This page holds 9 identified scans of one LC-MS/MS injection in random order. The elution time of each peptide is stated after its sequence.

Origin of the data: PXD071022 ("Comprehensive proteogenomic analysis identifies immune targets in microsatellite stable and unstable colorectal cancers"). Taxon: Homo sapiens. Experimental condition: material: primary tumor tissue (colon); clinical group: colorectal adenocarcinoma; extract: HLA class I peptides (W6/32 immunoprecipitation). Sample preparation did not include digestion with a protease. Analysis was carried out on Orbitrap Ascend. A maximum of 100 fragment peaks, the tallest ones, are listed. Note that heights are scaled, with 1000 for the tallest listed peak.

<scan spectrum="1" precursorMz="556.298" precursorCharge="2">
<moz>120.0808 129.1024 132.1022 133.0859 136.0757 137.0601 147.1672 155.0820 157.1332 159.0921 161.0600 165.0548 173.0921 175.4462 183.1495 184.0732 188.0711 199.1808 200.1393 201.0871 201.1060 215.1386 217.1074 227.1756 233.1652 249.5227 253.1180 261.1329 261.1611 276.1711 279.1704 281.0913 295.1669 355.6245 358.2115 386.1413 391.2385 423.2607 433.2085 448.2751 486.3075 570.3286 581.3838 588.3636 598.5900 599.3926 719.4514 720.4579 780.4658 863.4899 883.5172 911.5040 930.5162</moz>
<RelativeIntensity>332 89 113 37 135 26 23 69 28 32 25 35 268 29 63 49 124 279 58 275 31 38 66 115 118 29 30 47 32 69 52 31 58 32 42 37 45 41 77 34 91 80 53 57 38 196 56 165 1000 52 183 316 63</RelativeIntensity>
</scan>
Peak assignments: F immonium 120.08, Y immonium 136.08, a2 173.09, b2 201.09, int LF-CO 233.17, int LF 261.16, int FK 276.17, y2 295.17, int PLF 358.21, y3 423.26, int PLFK 486.31, y4 570.33, int PLFKL 599.39, y6 780.47, y7 911.50, b8 930.52
First choice: AEMPLFKLY
Estimated confidence: 0.99
Other possibilities: n/a
Retention time: 109.1 min

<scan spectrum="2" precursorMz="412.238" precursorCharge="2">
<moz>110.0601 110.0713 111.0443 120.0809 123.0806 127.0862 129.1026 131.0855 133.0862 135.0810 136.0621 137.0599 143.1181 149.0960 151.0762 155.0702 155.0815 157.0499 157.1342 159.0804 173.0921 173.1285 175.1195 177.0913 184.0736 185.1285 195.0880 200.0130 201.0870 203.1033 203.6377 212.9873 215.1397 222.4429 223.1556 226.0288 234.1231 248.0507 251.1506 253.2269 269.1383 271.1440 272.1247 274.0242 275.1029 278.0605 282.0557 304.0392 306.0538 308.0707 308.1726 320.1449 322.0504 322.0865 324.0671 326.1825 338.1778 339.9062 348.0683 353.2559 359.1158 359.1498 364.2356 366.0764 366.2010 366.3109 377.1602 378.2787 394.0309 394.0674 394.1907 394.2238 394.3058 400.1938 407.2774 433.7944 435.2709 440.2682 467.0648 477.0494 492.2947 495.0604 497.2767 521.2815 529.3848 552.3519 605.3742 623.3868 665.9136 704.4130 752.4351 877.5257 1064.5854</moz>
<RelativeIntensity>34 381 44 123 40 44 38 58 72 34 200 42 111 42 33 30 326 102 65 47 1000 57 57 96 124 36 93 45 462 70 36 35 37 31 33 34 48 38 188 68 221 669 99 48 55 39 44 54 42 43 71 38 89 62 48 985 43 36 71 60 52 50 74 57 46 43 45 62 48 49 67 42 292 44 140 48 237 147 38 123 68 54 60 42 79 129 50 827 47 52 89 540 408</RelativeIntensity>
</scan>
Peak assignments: H immonium 110.07, a2 173.09, b2 201.09, b3 272.12, y3-H2O 308.17, y3 326.18, int IIH 364.24, int AIIH 435.27, y5 552.35, y6 623.39, y7 752.44
First choice: AEAIIHGL
Estimated confidence: 0.90
Other possibilities: n/a
Retention time: 66.9 min

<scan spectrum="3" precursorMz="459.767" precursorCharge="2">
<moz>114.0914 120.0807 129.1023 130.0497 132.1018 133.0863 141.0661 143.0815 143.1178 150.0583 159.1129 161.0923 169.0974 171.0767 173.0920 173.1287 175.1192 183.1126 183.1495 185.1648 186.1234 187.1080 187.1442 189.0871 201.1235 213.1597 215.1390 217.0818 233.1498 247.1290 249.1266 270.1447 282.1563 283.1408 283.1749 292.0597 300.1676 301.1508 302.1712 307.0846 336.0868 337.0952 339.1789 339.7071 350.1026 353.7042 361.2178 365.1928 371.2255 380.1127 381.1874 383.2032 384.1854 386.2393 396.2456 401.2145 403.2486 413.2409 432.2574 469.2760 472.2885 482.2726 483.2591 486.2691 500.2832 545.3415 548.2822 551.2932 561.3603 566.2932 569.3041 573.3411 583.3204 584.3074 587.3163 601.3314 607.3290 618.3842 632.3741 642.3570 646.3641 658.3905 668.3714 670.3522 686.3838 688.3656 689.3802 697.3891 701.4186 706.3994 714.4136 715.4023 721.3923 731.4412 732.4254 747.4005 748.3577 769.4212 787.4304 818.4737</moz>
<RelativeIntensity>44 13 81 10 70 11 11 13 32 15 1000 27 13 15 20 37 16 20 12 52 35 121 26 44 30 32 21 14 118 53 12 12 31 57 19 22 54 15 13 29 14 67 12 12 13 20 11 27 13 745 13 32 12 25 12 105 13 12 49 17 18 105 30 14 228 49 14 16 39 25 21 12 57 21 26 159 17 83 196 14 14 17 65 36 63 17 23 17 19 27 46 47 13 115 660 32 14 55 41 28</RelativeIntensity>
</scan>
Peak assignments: y1-H2O 114.09, y1 132.10, a2 159.11, b2-H2O 169.10, int TV-CO 173.13, int TV-H2O 183.11, int GK 186.12, b2 187.11, int TV 201.12, y2-H2O 215.14, y2 233.15, b3-H2O 283.14, int NGK 300.17, b3 301.15, int TVT 302.17, int GKTV 386.24, int NGKT 401.21, b5 486.27, y5 561.36, b6-H2O 569.30, b6 587.32, y6 618.38, a7 658.39, b7-H2O 668.37, b7 686.38, y7-H2O 714.41, y7-NH3 715.40, y7 732.43, b8-H2O 769.42, b8 787.43
First choice: SVNGKTVTL
Estimated confidence: 0.99
Other possibilities: n/a
Retention time: 42.0 min

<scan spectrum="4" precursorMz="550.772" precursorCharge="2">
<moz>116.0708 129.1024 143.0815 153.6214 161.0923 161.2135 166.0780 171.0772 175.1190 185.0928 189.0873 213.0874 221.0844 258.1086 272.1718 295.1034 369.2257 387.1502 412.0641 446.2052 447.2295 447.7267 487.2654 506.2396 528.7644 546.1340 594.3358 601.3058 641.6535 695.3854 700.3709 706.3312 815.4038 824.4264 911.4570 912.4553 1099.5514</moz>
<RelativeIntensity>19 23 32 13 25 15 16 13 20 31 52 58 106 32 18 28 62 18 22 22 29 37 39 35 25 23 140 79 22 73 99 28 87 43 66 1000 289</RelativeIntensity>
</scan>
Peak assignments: a2 161.09, b2-H2O 171.08, y1 175.12, int SP 185.09, b2 189.09, int PD 213.09, y2 272.17, y8-H2O(2+) 447.73, y4 487.27, y5 601.31, y6 700.37, y7 815.40, y8 912.46
First choice: STPDVNQSPR
Estimated confidence: 0.99
Other possibilities: n/a
Another precursor seems to contribute: STSETPQPPR (2+), giving y3 369.23, y5 594.34, y6 695.39, y7 824.43, y8 911.46
Retention time: 20.1 min

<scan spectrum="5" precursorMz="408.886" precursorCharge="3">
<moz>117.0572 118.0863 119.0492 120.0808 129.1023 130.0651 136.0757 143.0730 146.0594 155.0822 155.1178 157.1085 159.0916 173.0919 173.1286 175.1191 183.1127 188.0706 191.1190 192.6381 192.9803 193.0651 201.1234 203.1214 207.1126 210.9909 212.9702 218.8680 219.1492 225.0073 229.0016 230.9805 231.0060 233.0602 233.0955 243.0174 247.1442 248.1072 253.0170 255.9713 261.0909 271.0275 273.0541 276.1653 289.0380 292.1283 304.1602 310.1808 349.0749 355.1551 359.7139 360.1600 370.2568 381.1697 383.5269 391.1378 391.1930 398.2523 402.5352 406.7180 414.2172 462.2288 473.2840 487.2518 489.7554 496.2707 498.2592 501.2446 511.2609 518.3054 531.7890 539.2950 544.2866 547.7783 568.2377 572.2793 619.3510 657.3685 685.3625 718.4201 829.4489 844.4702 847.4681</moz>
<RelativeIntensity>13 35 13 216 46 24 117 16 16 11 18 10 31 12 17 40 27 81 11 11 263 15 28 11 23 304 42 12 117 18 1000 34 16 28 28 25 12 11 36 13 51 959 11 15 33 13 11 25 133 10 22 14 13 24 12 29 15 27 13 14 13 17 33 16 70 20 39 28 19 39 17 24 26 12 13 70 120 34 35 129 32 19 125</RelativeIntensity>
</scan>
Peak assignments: F immonium 120.08, y1-H2O 157.11, y1 175.12, a2 219.15, b2 247.14, y2 276.17, y5(2+) 310.18, y6(2+) 359.71, y8(2+) 489.76, y4 518.31, y9(2+) 539.30, y5 619.35, y6 718.42, y7-H2O 829.45, y7 847.47
First choice: FVMEVTNKTR
Estimated confidence: 0.99
Other possibilities: n/a
Retention time: 44.5 min

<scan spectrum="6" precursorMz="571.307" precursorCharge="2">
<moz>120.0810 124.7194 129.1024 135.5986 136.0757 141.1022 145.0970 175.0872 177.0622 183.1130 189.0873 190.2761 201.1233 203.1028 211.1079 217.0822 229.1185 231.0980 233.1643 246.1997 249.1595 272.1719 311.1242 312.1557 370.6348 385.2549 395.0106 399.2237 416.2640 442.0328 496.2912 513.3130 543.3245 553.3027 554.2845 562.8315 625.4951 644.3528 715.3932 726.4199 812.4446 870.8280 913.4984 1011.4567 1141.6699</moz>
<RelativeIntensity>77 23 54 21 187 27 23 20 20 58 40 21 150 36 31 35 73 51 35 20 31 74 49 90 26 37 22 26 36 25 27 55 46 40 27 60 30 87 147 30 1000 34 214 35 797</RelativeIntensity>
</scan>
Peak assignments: a2 201.12, b2-H2O 211.11, b2 229.12, y2 272.17, b3-H2O 312.16, y3 385.25, y4-NH3 496.29, y4 513.31, y5 644.35, y6 715.39, y7 812.44, y8 913.50
First choice: EVTPAMQIPR
Estimated confidence: 0.99
Other possibilities: n/a
Retention time: 60.3 min

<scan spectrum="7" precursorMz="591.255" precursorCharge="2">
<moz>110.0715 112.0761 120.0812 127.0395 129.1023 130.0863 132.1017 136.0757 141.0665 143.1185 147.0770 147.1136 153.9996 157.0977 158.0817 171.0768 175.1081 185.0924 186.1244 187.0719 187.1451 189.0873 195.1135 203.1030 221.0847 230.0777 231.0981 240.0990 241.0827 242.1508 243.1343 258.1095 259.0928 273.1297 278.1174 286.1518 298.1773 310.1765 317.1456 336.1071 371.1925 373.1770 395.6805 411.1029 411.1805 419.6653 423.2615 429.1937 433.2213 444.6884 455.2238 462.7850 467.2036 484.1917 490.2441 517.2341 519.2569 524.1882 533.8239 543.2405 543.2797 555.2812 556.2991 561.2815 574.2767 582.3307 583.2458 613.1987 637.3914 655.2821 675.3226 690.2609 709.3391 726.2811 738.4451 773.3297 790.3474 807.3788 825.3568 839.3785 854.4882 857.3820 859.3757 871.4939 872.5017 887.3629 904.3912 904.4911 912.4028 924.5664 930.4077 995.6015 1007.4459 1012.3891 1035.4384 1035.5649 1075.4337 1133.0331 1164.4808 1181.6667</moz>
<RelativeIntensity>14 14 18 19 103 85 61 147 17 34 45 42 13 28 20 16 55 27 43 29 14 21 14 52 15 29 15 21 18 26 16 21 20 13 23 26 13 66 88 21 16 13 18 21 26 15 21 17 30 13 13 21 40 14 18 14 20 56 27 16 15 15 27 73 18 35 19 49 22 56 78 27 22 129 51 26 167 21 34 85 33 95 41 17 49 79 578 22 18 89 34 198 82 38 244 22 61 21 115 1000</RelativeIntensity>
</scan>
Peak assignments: F immonium 120.08, y2 147.08, y3 278.12, b2 286.15, b7(2+) 395.68, b3 433.22, b4 490.24, b5 561.28, b6 675.32, b7-NH3 773.33, b7 790.35, b8-NH3 887.36, b8 904.39, a9 1007.45, b9 1035.44, b10-NH3 1075.43
First choice: REFGANDNMGA
Estimated confidence: 0.99
Other possibilities: n/a
Another precursor seems to contribute: DAAGKTTILYK (2+), giving y1 147.11, b2 187.07, b3 258.11, y2 310.18, y3 423.26, y5 637.39, y6 738.45, b9 871.49
Retention time: 38.5 min

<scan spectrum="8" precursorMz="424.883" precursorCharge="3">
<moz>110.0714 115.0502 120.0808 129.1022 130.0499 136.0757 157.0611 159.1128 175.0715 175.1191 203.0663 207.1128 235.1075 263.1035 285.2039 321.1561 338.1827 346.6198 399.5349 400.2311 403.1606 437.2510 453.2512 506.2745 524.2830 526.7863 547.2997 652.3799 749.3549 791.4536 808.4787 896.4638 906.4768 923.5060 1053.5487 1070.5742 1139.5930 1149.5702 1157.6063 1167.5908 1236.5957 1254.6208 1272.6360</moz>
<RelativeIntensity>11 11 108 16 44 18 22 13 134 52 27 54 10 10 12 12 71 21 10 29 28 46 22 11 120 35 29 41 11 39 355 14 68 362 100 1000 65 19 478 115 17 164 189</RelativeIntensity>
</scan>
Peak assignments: F immonium 120.08, Y immonium 136.08, a2 175.07, y1 175.12, b2 203.07, int SF-CO 207.11, int SF 235.11, int FD 263.10, int RK 285.20, y2-NH3 321.16, y2 338.18, int DRK 400.23, y3 437.25, y7-H2O(2+) 453.25, y4-H2O 506.27, y4 524.28, y8-H2O(2+) 526.79, int FDRK 547.30, y5 652.38, b6 749.35, y6-NH3 791.45, y6 808.48, y7-NH3 906.48, y7 923.51, y8-NH3 1053.55, y8 1070.57, y9-H2O 1139.59, y9 1157.61, p 1272.64
First choice: DSFDRKSVYR
Estimated confidence: 0.99
Other possibilities: n/a
Retention time: 30.2 min

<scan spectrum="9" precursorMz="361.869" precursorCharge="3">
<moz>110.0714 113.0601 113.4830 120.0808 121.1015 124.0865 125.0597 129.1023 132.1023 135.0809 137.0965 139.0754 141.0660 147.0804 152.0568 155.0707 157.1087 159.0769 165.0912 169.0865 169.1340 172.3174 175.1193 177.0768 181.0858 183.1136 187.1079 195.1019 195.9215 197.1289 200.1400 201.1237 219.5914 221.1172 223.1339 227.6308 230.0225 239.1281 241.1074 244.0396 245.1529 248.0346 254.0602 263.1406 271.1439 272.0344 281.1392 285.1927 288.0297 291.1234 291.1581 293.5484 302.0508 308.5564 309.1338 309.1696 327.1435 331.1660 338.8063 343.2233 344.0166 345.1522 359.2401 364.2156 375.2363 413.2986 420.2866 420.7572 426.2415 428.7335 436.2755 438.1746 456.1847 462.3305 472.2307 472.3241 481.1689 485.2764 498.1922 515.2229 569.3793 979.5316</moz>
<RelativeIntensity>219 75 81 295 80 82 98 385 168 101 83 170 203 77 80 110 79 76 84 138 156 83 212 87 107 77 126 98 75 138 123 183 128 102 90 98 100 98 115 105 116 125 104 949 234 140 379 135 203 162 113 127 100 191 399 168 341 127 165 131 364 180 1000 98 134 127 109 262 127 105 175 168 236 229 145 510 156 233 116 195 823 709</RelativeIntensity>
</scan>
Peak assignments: y1 132.10, y5(2+) 285.19, y3 359.24, y7(2+) 420.76, y4 472.32, y8(2+) 485.28, b4-NH3 498.19, b4 515.22, y5 569.38
First choice: NERDPIRAL
Estimated confidence: 0.99
Other possibilities: n/a
Retention time: 47.2 min